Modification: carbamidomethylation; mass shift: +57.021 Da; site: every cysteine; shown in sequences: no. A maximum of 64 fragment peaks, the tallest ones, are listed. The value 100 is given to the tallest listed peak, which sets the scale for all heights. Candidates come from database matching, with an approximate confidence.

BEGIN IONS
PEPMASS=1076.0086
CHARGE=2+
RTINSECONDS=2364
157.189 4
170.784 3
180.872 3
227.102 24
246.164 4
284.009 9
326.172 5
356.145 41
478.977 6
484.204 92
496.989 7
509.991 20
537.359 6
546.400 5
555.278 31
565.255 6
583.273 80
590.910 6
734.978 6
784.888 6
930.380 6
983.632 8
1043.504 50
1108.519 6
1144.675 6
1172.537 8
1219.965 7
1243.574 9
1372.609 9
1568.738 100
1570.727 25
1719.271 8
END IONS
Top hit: PEEQVPVEAEPQNIEDEAK (prob. 90%)
Modified residues: none | Formula: C91H143N23O37 | Error: +0.5 ppm | Source protein: Aspartyl/asparaginyl beta-hydroxylase (ASPH, Q12797) | Position in protein: 130-148 | Species: Homo sapiens | Neutral mass: 2150.003 Da
Fragment matches: b2 (227.10) | internal PVE (326.17) | b3 (356.15) | b4 (484.20) | a5 (555.28) | b5-H2O (565.26) | b5 (583.27) | y14++ (784.89) | y9 (1043.50) | b10 (1108.52) | y10 (1172.54) | y11 (1243.57) | y12 (1372.61) | y14 (1568.74)

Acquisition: The sample was taken from Homo sapiens. Tandem mass spectra were obtained by HCD.